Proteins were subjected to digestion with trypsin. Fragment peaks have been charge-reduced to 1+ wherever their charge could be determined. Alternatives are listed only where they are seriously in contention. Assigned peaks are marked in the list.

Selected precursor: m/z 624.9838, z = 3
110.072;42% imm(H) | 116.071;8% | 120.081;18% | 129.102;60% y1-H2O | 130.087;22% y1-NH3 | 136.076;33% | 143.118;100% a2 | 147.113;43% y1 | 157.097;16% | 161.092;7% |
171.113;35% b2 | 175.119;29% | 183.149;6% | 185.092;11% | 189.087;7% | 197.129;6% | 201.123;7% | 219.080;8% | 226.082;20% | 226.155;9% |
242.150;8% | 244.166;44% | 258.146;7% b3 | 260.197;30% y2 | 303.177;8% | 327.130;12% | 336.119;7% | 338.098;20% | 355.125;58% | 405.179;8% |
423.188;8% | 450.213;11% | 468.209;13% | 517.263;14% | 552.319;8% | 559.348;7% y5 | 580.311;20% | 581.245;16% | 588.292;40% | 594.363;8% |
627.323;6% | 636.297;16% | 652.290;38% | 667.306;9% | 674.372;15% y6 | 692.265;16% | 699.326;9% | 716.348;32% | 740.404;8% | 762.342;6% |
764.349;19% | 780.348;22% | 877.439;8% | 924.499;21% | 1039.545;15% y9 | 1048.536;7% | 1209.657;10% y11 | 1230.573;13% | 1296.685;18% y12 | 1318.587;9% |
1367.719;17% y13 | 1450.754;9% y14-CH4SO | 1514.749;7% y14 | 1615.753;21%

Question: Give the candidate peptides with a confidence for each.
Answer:
1. AVSTM(ox)ASGIDHIDVAEIK (very strong)

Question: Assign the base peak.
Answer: The peak at m/z 143.118 belongs to a2, i.e. the first 2 residues (AV), charge 1+, minus CO.

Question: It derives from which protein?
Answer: Glyoxylate reductase/hydroxypyruvate reductase (LOC118272233, A0A9R0D8U9, Spodoptera frugiperda), residues 75 to 92 (other genes whose proteins hold it: 1).

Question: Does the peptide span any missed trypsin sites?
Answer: No, none.